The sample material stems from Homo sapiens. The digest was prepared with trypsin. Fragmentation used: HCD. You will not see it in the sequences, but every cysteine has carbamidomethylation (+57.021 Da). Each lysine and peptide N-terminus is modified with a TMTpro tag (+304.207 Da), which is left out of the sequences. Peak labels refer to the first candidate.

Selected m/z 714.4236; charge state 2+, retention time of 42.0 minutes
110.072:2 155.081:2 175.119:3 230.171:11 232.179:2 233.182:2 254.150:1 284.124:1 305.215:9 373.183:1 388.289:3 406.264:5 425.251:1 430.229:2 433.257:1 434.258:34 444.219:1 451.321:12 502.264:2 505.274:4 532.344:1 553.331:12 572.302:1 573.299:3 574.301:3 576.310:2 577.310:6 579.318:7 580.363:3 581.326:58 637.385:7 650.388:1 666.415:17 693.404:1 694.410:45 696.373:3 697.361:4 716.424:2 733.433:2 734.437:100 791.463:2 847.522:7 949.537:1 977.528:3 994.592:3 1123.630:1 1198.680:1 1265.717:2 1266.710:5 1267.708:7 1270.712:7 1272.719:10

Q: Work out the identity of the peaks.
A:
int PG 155.081
int PGE 284.124
cleaved tag 305.215
a1 406.264
b1 434.258
y1 451.321
a2 553.331
y2 580.363
b2 581.326
y3 637.385
a3 666.415
b3 694.410
y4-H2O 716.424
y4 734.437
b4 791.463
y5 847.522
a6 949.537
b6 977.528
y6 994.592

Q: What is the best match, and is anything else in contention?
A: EFIPGEK
Certainty: 0.99
Other contenders: none in contention

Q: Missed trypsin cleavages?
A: It has none.

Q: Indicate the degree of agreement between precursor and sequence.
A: The calculated value is m/z 714.4231, and the resulting error is +0.7 ppm.

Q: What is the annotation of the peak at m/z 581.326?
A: At m/z 581.326: b2, corresponding to the first 2 residues (EF), charge 1+.

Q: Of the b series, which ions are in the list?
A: b1, b2, b3, b4 and b6.